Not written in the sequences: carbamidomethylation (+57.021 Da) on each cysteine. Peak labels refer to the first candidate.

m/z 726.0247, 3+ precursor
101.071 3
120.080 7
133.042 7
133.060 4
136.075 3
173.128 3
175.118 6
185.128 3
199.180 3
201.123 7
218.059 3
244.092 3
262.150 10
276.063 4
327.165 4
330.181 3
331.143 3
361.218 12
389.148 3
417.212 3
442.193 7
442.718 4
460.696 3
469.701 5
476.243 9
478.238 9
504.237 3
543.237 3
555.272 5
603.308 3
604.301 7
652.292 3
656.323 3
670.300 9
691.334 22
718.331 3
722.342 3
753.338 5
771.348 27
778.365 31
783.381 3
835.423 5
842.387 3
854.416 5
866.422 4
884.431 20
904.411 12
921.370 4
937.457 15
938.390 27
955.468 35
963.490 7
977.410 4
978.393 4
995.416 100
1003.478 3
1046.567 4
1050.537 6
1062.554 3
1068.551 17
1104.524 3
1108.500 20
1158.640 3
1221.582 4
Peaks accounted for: 175.12 [y1 +R], 262.15 [y2 +S], 361.22 [y3 +V], 476.24 [y4 +D], 604.30 [y5 +Q], 691.33 [y6 +S], 778.37 [y7 +S], 938.39 [y8 +C], 469.70 [y8^2], 995.42 [y9 +G], 1108.50 [y10 +L], 1221.58 [y11 +L], 543.24 [b5], 656.32 [b6 +L], 771.35 [b7 +D], 884.43 [b8 +I], 955.47 [b9 +A], 1068.55 [b10 +L], 921.37 [y8-17], 460.70 [y8-18^2], 977.41 [y9-18], 978.39 [y9-17], 753.34 [b7-18], 866.42 [b8-18], 937.46 [b9-18], 1050.54 [b10-18], 185.13 [int. IA], 218.06 [int. GC], 244.09 [int. QD], 327.17 [int. PTQ], 331.14 [int. LGC], 442.19 [int. PTQD], 555.27 [int. PTQDL], 670.30 [int. PTQDLD], 101.07 [imm(Q)], 133.04 [imm(C(cam))]
Top hit: TPTQDLDIALLGCSSQDVSR
Est. probability: 99%
Modified residues: only the fixed ones | Formula: C89H150N26O35S | Matched intensity: 79% | Bond coverage: 15 of 19 | Neutral mass: 2175.052 Da | Residues whose order the peaks leave open: T1-D5

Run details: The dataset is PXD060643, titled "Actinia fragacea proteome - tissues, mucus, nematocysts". Organism(s): Actinia fragacea. Cleavage enzyme: trypsin. The experiment used Q Exactive HF as its mass spectrometer.